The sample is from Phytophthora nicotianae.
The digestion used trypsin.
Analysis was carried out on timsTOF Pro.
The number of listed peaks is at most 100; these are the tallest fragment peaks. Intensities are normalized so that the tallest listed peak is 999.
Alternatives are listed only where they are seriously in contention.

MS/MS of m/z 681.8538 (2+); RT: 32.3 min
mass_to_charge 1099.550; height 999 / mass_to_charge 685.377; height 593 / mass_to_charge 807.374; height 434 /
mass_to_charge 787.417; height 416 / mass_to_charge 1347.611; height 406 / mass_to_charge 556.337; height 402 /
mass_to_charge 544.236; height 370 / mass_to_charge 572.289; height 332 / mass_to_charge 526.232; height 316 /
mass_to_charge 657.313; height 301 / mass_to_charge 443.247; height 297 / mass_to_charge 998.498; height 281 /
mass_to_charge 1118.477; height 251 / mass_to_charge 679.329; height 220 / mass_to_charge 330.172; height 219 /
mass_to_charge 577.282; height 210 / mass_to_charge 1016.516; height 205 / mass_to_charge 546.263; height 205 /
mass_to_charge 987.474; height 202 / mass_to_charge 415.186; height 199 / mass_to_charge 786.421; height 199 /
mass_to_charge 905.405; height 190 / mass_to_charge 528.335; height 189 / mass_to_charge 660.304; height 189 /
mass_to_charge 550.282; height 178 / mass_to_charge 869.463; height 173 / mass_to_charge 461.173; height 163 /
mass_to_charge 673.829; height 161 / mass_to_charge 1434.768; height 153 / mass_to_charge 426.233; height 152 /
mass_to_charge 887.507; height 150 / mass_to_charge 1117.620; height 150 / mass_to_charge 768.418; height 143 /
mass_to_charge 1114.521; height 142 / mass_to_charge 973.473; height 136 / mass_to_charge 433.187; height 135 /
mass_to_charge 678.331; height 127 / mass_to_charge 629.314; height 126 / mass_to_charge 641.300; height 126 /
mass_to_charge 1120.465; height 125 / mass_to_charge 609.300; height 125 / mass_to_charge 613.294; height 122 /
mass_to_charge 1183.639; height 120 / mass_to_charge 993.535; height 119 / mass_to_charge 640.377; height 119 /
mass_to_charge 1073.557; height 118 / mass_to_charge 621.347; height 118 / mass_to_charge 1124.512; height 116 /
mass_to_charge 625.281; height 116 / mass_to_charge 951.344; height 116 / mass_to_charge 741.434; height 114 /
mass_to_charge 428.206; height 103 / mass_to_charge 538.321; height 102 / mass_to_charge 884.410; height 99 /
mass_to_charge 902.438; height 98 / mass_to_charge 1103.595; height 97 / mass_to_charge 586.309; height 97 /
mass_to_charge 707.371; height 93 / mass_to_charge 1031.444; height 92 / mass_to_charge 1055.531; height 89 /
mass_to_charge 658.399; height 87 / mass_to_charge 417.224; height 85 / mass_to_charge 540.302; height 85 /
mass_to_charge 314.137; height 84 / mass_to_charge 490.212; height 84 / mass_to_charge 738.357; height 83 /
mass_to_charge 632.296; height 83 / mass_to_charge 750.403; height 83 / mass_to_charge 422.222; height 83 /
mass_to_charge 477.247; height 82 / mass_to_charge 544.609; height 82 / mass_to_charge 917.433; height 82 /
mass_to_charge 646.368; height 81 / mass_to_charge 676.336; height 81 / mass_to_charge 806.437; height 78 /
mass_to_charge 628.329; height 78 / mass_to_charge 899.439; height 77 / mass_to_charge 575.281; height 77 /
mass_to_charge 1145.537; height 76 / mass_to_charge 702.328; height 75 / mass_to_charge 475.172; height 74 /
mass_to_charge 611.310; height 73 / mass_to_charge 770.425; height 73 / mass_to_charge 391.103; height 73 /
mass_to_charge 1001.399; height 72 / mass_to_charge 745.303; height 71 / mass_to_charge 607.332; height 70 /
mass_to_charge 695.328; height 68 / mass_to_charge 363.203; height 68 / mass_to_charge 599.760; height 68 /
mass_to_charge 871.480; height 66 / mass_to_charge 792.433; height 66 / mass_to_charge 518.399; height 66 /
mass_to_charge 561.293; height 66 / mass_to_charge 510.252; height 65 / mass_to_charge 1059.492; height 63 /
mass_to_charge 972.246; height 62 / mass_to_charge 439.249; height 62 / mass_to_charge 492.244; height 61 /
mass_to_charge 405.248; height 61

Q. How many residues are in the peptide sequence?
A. Number of residues: 12.

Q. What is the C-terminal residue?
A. It is asparagine (N).

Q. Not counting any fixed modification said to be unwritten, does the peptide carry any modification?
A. None.

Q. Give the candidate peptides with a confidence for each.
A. LSELIETTETLN
P(correct): 0.99

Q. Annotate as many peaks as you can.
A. b3 330.172; b4 443.247; b5-H2O 538.321; b5 556.337; y5 577.282; y6 678.331; b6 685.377; b7-H2O 768.418; b7 786.421; y7 807.374; b8-H2O 869.463; y8-H2O 902.438; b9-H2O 998.498; b9 1016.516; b10-H2O 1099.550